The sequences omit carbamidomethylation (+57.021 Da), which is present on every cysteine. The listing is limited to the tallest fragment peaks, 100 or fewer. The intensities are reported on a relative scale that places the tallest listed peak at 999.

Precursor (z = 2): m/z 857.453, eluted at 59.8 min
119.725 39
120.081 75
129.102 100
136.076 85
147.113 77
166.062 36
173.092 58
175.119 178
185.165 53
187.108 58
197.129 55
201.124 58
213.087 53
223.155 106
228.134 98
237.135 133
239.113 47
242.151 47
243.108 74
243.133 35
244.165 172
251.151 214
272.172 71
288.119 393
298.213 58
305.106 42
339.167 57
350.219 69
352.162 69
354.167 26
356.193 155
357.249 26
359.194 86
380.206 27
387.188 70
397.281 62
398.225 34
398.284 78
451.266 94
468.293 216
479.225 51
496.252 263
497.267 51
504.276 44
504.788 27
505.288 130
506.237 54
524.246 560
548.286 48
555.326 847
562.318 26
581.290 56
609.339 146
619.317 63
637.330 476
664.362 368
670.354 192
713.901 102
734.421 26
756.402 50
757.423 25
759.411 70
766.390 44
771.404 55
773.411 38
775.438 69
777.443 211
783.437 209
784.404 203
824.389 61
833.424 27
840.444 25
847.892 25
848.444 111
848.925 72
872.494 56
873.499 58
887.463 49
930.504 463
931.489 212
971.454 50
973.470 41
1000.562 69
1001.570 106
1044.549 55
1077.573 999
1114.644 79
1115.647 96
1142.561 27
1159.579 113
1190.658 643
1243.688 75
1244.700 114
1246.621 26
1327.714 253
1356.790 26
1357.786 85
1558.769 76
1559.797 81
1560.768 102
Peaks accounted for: 175.119 y(1) | 468.293 y(4) | 555.326 y(5) | 670.354 y(6) | 783.437 y(7) | 930.504 y(8) | 1077.573 y(9) | 1190.658 y(10) | 1327.714 y(11) | 664.362 y(11)²⁺ | 713.901 y(12)²⁺ | 771.404 y(13)²⁺ | 173.092 b(2) | 288.119 b(3) | 387.188 b(4) | 524.246 b(5) | 637.330 b(6) | 784.404 b(7) | 1044.549 b(9) | 1159.579 b(10) | 1246.621 b(11) | 451.266 y(4)-NH3 | 506.237 b(5)-H2O | 619.317 b(6)-H2O | 766.390 b(7)-H2O | 359.194 a(4) | 496.252 a(5) | 609.339 a(6) | 756.402 a(7) | 848.444 precursor-H2O²⁺ | 197.129 int PV | 223.155 int HL-CO | 237.135 int VH | 251.151 int HL | 350.219 int VHL | 352.162 int DVH | 120.081 immonium F
Potential peptides:
1) TADVHLFFIDSPPVR | 99%
Modified residues: none
Elemental formula: C80H120N20O22
Intensity explained: 66%
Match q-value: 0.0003
Protein: Uncharacterized protein (PSYICH_LOCUS14928, A0A9P0GMS7)
Position in protein: 1974-1988
Species: Psylliodes chrysocephalus
Precursor neutral mass: 1712.891 Da

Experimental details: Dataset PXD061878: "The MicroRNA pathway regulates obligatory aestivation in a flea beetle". The sample was sourced from Psylliodes chrysocephalus. Sample conditions: material: whole body, adult females (pool of 4). enzyme=trypsin. Spectra were acquired by HCD fragmentation; the instrument was Q Exactive.